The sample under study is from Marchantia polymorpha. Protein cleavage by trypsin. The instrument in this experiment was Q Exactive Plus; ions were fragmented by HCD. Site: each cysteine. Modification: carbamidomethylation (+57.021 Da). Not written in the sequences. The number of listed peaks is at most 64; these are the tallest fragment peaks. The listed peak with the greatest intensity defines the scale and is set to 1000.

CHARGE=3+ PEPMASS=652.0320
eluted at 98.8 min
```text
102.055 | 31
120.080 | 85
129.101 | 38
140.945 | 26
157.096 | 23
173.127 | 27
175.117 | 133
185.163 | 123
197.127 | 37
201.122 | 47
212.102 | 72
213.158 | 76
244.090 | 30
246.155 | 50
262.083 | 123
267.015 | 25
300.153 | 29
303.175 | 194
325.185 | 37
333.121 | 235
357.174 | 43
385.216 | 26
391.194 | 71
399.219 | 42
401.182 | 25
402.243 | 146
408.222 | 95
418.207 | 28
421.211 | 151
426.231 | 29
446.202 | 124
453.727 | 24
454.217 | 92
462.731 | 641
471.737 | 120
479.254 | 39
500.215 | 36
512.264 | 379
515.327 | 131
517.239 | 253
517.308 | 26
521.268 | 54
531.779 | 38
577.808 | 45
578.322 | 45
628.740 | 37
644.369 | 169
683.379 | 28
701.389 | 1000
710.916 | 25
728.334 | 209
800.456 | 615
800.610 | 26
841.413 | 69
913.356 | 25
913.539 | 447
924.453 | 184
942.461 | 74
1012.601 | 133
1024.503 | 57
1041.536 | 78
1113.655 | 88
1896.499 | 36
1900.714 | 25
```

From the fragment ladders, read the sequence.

The precursor appears at m/z 652.0320 with charge 3+; its neutral mass is 1953.074 Da.

From the C-terminus, the y series, with water plus one proton (19.018) as its origin:
y1 175.117: +156.099 = R
y2 246.155: +71.038 = A
y3 303.175: +57.020 = G
y4 402.243: +99.068 = V
y5 515.327: +113.084 = L/I
y6 644.369: +129.042 = E
y7 701.389: +57.020 = G
y8 800.456: +99.067 = V
y9 913.539: +113.083 = L/I
y10 1012.601: +99.062 = V
y11 1113.655: +101.054 = T
Spacing between the final y ion and MH+: 840.43 = residues not identified by this step

Starting from a proton (1.007), the b series reads from the N-terminus:
b2 262.083: +261.076 = a mass that would fit C(+57.02) + T, or M(+15.99) + N
b3 333.121: +71.038 = A
b4 446.202: +113.081 = L/I
b5 517.239: +71.037 = A
b7 728.334: +211.095 = a mass that would fit N + P
b8 841.413: +113.079 = L/I
b9 942.461: +101.048 = T
b10 1041.536: +99.075 = V

Combined: [261.076 Da]ALA[211.095 Da]LTVLVGELVGAR. These steps give only the mass of each gap. Read L as L or I.

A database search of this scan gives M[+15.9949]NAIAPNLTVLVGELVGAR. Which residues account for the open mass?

Gap 261.076 -> M[+15.9949]N (261.078)
Gap 211.095 -> PN (211.096)
Calculated mass 1953.072 Da; observed 1953.074 Da.

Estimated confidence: secure
Identified fragments: 102.06 immonium E, 129.10 VG-CO internal, 157.10 VG internal, 173.13 TV-CO internal, 175.12 y1, 185.16 VL-CO internal, 201.12 TV internal, 212.10 PN internal, 213.16 VL internal, 246.16 y2, 262.08 b2, 300.15 GEL internal, 303.18 y3, 325.19 PNL internal, 333.12 b3, 385.22 y4-NH3, 399.22 LVGE internal, 402.24 y4, 418.21 a4, 426.23 PNLT internal, 446.20 b4, 500.22 b5-NH3, 515.33 y5, 517.24 b5, 644.37 y6, 683.38 y7-H2O, 701.39 y7, 728.33 b7, 800.46 y8, 841.41 b8, 913.54 y9, 924.45 b9-H2O, 942.46 b9, 1012.60 y10, 1024.50 b10-NH3, 1041.54 b10, 1113.66 y11